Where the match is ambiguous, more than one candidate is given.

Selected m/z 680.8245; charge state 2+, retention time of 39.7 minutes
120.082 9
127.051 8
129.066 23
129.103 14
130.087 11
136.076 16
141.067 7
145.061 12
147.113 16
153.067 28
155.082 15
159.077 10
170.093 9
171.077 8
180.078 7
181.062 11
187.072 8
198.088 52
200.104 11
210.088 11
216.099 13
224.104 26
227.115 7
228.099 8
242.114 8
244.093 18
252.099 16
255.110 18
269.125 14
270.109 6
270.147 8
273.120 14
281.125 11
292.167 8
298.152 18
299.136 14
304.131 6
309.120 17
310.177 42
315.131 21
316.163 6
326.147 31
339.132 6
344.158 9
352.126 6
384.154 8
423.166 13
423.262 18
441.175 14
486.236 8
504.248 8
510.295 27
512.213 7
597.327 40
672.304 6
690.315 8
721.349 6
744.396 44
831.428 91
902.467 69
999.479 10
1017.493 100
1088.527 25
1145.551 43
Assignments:
120.082 → imm. F
127.051 → b2-H2O+
129.066 → internal AG
129.103 → y1-H2O+
130.087 → y1-NH3+
136.076 → imm. Y
141.067 → internal SA-H2O
145.061 → b2+
147.113 → y1+
159.077 → internal SA
187.072 → internal AD
198.088 → b3-H2O+
200.104 → internal AGA
216.099 → b3+
244.093 → internal GAD
255.110 → b4-H2O+
273.120 → b4+
292.167 → y2-H2O+
310.177 → y2+
315.131 → internal AGAD
316.163 → a5+
326.147 → b5-H2O+
344.158 → b5+
423.262 → y3+
441.175 → b6-H2O+
510.295 → y4+
512.213 → b7-H2O+
597.327 → y5+
744.396 → y6+
831.428 → y7+
902.467 → y8+
999.479 → y9-H2O+
1017.493 → y9+
1088.527 → y10+
1145.551 → y11+
First choice: GSAGADASFSSLYK, 99%
Elemental formula: C59H89N15O22
Precursor mass error: +2.8 ppm
Explained intensity: 73%
Cleavages seen: 12 of 13
Source protein: tRNA (guanine-N(7)-)-methyltransferase non-catalytic subunit WDR4 (WDR4, P57081)
Location: 349-362
Taxon: Homo sapiens
Precursor neutral mass: 1359.634 Da

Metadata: The analysed material came from Homo sapiens. Precursors were fragmented using HCD.